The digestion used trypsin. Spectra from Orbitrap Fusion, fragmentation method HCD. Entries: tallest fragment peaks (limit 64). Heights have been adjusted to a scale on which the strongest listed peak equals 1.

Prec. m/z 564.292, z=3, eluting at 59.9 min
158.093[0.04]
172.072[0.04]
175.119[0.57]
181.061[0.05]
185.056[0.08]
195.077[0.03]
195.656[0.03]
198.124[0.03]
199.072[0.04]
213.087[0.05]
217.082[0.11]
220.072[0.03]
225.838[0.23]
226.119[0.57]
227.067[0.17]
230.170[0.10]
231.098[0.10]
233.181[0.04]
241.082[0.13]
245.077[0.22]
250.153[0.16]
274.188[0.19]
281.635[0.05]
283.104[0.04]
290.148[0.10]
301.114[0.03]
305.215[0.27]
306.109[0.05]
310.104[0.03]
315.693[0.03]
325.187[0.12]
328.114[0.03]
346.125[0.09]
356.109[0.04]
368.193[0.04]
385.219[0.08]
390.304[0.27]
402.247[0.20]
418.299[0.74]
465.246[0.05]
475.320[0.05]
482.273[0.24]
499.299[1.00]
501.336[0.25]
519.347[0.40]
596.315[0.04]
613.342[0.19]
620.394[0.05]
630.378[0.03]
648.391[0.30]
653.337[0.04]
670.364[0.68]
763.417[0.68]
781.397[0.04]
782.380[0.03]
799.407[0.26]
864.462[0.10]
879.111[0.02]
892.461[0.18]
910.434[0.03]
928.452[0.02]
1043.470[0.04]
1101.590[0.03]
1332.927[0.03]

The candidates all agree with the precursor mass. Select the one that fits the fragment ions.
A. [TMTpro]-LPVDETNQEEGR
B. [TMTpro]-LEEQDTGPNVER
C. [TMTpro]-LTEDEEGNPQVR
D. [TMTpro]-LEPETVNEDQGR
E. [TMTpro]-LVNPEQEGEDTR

Answer: C
b and y ion matches: 2 for A, 2 for B, 15 for C, 2 for D and 2 for E.

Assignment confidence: 99%
Labelled peaks:
y(1) 175.119
y(2) 274.188
y(3) 402.247
y(4) 499.299
y(4)++ 250.153
y(5) 613.342
y(6) 670.364
y(7) 799.407
y(8) 928.452
y(9) 1043.470
b(1) 418.299
b(2) 519.347
b(3) 648.391
b(4) 763.417
b(5) 892.461
y(1)-NH3 158.093
y(3)-NH3 385.219
y(4)-NH3 482.273
y(5)-NH3 596.315
y(6)-NH3 653.337
y(7)-H2O 781.397
y(7)-NH3 782.380
y(8)-H2O 910.434
b(2)-H2O 501.336
b(3)-H2O 630.378
a(1) 390.304
a(3) 620.394
a(5) 864.462
int. GN 172.072
int. PQ-CO 198.124
int. TE-H2O 213.087
int. ED-CO 217.082
int. PQ 226.119
int. ED-H2O 227.067
int. TE 231.098
int. ED 245.077
int. EGN-H2O 283.104
int. EGN 301.114
int. PQV 325.187
int. TED-H2O 328.114
int. TED 346.125
cleaved tag 305.215